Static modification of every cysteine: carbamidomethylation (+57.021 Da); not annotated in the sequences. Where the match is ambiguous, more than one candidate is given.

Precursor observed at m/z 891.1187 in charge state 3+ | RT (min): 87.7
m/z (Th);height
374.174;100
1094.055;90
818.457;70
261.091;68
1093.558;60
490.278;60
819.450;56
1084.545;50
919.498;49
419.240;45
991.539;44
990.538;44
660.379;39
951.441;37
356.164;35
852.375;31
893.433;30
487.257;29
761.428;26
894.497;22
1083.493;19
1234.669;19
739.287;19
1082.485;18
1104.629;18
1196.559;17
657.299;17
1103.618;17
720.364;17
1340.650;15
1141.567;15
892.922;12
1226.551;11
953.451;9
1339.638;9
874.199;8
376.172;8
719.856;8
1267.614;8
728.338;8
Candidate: EMLLPPDEDANIVMLATGTGIAPFR
ID confidence: almost certain, 99%
Modified residues: none | Intensity explained: 57% | Cleavages seen: 12 of 24 | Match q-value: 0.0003 | Species: Synechocystis sp. | Observed mass: 2670.334 Da
Fragment annotation: 419.240: y3 | 490.278: y4 | 660.379: y6 | 761.428: y7 | 818.457: y8 | 919.498: y9 | 990.538: y10 | 1103.618: y11 | 1234.669: y12 | 261.091: b2 | 374.174: b3 | 487.257: b4 | 1084.545: y21-NH3(2+) | 356.164: b3-H2O | 991.539: y10 iso1 | 1104.629: y11 iso1

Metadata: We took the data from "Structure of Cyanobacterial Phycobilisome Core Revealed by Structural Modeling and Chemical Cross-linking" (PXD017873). Taxonomy: Synechocystis sp. PCC 6803 substr. GT-S. Sample details: treatment: BS3 chemical cross-linking. The proteins underwent trypsin digestion. The mass spectrometer used for acquisition was Q Exactive HF.